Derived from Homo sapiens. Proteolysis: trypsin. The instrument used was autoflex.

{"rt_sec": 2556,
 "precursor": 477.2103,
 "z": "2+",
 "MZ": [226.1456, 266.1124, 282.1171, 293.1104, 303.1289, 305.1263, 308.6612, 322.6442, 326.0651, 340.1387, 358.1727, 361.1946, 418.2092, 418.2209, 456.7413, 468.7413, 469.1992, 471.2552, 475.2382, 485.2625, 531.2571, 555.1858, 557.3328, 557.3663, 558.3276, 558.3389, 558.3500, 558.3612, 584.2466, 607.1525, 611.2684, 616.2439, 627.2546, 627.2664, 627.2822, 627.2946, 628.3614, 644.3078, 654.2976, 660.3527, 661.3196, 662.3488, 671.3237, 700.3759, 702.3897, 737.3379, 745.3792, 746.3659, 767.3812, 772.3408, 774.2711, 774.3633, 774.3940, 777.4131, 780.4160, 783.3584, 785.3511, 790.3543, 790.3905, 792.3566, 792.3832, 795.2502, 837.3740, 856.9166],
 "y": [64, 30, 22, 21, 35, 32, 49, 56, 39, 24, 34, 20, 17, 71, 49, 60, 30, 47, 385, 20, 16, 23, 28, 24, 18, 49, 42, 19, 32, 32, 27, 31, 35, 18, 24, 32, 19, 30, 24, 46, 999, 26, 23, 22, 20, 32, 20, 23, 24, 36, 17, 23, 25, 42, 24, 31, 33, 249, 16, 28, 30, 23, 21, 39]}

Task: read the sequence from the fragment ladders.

The neutral mass is 952.406 Da for the 2+ precursor at m/z 477.2103.

y series (read from the C-terminus; start 19.018, water plus a proton):
y2 361.1946: +342.1768 = a mass that would fit R + W
y3 418.2209: +57.0263 = G
y4 475.2382: +57.0173 = G
y5 661.3196: +186.0814 = W
y6 790.3543: +129.0347 = E
Gap from the last y ion to MH+: 163.06 = Y

Partial sequence: YEWGG{342.1768}.

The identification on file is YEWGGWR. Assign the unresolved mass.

WR weighs 342.180, for the gap of 342.1768.
The whole peptide comes to 952.419 Da, against 952.406 measured.

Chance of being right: 0.99
Assigned peaks: 293.1104 b2; 322.6442 y5-NH3(2+); 361.1946 y2; 418.2209 y3; 475.2382 y4; 661.3196 y5; 772.3408 y6-H2O; 790.3543 y6